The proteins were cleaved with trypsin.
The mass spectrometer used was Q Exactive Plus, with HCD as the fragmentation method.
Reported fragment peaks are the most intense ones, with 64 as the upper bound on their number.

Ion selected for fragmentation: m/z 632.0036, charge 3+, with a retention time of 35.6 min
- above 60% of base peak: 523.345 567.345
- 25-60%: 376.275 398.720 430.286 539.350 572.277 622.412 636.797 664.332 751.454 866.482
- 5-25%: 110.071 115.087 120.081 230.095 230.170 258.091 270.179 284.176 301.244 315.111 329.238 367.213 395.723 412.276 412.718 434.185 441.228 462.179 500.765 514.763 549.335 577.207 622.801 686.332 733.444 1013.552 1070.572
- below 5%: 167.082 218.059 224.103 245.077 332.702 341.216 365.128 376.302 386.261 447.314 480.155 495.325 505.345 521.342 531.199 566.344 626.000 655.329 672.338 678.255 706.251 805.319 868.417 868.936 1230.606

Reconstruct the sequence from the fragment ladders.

The precursor ion at m/z 632.0036 carries charge 3+, so its neutral mass is 1892.989 Da.

The y series goes from the C-terminus, and its starting value is water plus a proton (19.018):
y1 376.275: +357.257 = K(+229.16)
y2 523.345: +147.070 = F
y3 622.412: +99.067 = V
y4 751.454: +129.042 = E
y5 866.482: +115.028 = D
y6 1013.552: +147.070 = F
y7 1070.572: +57.020 = G
y8 1230.606: +160.034 = C(+57.02)
Subtract the last y ion from the whole peptide (MH+): 663.39 = a gap of unknown composition

Start at 1.007 (a proton) and follow the b series from the N-terminus:
b1 329.238: +328.231 = V with the terminal +229.16
b2 430.286: +101.048 = T
b3 567.345: +137.059 = H

Joining the ladders at b 567.345 and y 1230.606: 97.05 = P

The peptide that matches is (+229.16)-VTHPC(+57.02)GFDEVFK(+229.16), with a calculated mass of 1892.986 Da.

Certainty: firm
Annotation:
ion	m/z
b(3)	567.345
y(2)	523.345
y(1)	376.275
b(8)++	572.277
b(2)	430.286
b(9)++	636.797
y(3)	622.412
y(9)++	664.332
a(3)	539.350
y(4)	751.454
y(5)	866.482
PC(+57.02) internal	258.091
y(7)	1070.572
PC(+57.02)GFD internal	577.207
b(6)++	441.228
cleaved tag	230.170
PC(+57.02)-CO internal	230.095
b(5)++	412.718
PC(+57.02)G internal	315.111
b(3)-H2O	549.335
b(1)	329.238
b(3)++	284.176
b(7)++	514.763
b(10)++	686.332
y(4)-H2O	733.444
a(1)	301.244
immonium F	120.081
b(2)-H2O	412.276
PC(+57.02)GF internal	462.179
y(6)	1013.552
immonium H	110.071
C(+57.02)GFD internal	480.155
PC(+57.02)GFDE internal	706.251
y(8)	1230.606
C(+57.02)GF internal	365.128
DE internal	245.077
precursor-H2O+++	626.000
y(9)-H2O++	655.329
b(4)++	332.702
C(+57.02)G internal	218.059